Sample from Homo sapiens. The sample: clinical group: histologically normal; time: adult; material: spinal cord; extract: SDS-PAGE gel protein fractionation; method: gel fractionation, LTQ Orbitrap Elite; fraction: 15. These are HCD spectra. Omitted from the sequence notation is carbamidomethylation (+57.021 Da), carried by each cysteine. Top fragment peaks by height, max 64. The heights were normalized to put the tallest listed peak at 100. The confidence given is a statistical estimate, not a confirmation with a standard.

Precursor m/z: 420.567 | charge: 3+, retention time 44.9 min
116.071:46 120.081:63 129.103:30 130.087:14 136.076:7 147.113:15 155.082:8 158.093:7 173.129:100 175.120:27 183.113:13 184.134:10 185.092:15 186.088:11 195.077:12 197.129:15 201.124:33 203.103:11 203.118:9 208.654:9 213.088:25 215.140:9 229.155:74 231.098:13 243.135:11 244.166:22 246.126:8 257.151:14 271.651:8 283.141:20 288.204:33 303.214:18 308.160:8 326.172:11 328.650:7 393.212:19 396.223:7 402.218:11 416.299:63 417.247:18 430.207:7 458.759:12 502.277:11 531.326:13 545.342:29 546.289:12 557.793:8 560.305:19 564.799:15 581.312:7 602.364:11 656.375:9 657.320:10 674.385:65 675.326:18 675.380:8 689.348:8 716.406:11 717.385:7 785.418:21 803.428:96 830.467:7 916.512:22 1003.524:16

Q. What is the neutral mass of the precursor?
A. The m/z less the proton mass (1.00728), all multiplied by 3, is 1258.679 Da.

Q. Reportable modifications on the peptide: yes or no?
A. Affirmative: deamidation on Q7.

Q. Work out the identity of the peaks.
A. y1 +R = 175.12, y2 +K = 303.21, y3 +I = 416.30, y3(2+) = 208.65, y4 +Q(+0.98) = 545.34, y5 +E = 674.39, y6 +E = 803.43, y6(2+) = 402.22, y7 +I = 916.51, y7(2+) = 458.76, y8(2+) +S = 502.28, y1-NH3 = 158.09, y5-H2O = 656.38, y6-H2O = 785.42, y6-H2O(2+) = 393.21, y9-NH3(2+) = 557.79, b2-H2O(2+) = 120.08

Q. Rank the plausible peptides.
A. KQSIEEQ(+0.98)IKR
Posterior probability: 0.90

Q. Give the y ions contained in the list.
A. y1, y2, y3, y4, y5, y6, y7 and y8.

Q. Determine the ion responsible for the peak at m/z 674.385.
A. The peak at m/z 674.385 is y5: the last 5 residues (EQIKR), charge 1+.